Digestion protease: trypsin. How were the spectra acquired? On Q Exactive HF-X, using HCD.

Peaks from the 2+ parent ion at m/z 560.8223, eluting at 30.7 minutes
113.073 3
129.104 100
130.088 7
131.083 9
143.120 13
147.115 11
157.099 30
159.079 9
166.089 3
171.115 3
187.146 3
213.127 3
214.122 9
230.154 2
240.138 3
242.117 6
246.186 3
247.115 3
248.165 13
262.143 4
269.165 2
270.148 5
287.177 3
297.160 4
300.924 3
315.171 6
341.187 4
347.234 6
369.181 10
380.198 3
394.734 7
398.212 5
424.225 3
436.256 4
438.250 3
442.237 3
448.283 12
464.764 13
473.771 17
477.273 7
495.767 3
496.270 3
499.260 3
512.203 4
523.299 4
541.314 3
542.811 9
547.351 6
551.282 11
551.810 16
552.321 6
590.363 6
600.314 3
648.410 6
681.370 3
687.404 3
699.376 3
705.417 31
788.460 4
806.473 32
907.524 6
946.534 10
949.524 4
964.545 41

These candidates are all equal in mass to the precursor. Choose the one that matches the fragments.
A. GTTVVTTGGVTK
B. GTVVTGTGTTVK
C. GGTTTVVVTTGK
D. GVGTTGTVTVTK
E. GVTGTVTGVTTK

Selected: D, GVGTTGTVTVTK. The number of matched b and y ions is 4 for A, 5 for B, 1 for C, 11 for D and 8 for E.

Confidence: 99%
Fragment matches: 129.104 a2, 130.088 y1-NH3, 131.083 int GT-CO, 147.115 y1, 157.099 b2, 159.079 int GT, 214.122 b3, 230.154 y2-H2O, 248.165 y2, 287.177 a4, 297.160 b4-H2O, 315.171 b4, 347.234 y3, 394.734 y8-H2O^2, 398.212 b5-H2O, 448.283 y4, 473.771 y10-H2O^2, 547.351 y5, 788.460 y8-H2O, 806.473 y8, 907.524 y9, 946.534 y10-H2O, 964.545 y10